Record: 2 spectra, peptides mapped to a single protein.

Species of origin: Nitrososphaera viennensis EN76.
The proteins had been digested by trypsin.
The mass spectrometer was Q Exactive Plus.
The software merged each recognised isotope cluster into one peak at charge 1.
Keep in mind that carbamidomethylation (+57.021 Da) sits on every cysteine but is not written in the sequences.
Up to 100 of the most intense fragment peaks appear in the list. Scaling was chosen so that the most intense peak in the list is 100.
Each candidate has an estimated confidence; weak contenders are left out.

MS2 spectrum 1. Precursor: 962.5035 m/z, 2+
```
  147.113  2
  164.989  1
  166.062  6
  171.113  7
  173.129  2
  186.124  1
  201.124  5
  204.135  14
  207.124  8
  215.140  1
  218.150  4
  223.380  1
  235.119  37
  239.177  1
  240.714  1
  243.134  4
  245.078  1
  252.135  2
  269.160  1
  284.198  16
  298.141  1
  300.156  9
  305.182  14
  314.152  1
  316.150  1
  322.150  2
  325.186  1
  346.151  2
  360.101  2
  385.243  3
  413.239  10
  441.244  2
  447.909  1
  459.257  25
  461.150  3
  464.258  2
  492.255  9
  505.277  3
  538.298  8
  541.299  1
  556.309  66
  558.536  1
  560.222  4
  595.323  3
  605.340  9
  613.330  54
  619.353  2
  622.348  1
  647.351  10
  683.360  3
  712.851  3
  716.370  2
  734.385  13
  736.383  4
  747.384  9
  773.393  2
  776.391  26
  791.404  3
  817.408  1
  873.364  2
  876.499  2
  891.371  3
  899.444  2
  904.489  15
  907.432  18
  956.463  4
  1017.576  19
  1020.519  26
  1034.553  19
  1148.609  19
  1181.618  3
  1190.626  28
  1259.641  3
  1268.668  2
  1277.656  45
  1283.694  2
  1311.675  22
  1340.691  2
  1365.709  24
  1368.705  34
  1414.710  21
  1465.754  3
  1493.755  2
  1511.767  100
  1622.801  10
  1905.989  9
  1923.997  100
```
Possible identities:
1. LGIEPHSGILMYGPPGTGK	high
Peak annotations:
147.113: y1+
204.135: y2+
305.182: y3+
459.257: y5+
556.309: y6+
613.330: y7+
776.391: y8+
907.432: y9+
1020.519: y10+
1190.626: y12+
1277.656: y13+
1414.710: y14+
1511.767: y15+
171.113: b2+
284.198: b3+
413.239: b4+
647.351: b6+
734.385: b7+
791.404: b8+
904.489: b9+
1017.576: b10+
1148.609: b11+
1311.675: b12+
1368.705: b13+
1465.754: b14+
186.124: y2-H2O+
441.244: y5-H2O+
538.298: y6-H2O+
595.323: y7-H2O+
1259.641: y13-H2O+
1493.755: y15-H2O+
747.384: y15-H2O++
1622.801: y16-H2O+
716.370: b7-H2O+
773.393: b8-H2O+
385.243: a4+
619.353: a6+
876.499: a9+
1923.997: p+
207.124: int(PH-CO)
215.140: int(IE-CO)
235.119: int(PH)
243.134: int(IE)
252.135: int(GPP)
300.156: int(GIE)
322.150: int(PHS)
492.255: int(PHSGI)
605.340: int(PHSGIL)

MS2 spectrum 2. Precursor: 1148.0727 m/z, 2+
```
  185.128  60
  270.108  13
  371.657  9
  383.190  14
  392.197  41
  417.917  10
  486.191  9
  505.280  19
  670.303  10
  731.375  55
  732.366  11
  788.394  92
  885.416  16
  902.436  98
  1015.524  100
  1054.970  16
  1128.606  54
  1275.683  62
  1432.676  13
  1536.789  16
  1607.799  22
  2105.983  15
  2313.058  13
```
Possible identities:
1. ALASESEANFFIINGPEIMNK	high
Peak annotations:
392.197: y3+
505.280: y4+
731.375: y6+
788.394: y7+
902.436: y8+
1015.524: y9+
1128.606: y10+
1275.683: y11+
1536.789: y13+
185.128: b2+
885.416: y8-NH3+
670.303: b7-H2O+

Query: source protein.
AAA family ATPase, CDC48 subfamily (cdc48-1, A0A060HGR4).

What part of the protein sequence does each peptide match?
LGIEPHSGILMYGPPGTGK (216-234), ALASESEANFFIINGPEIMNK (240-260).

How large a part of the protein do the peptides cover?
40 of 731 residues, which is 5%.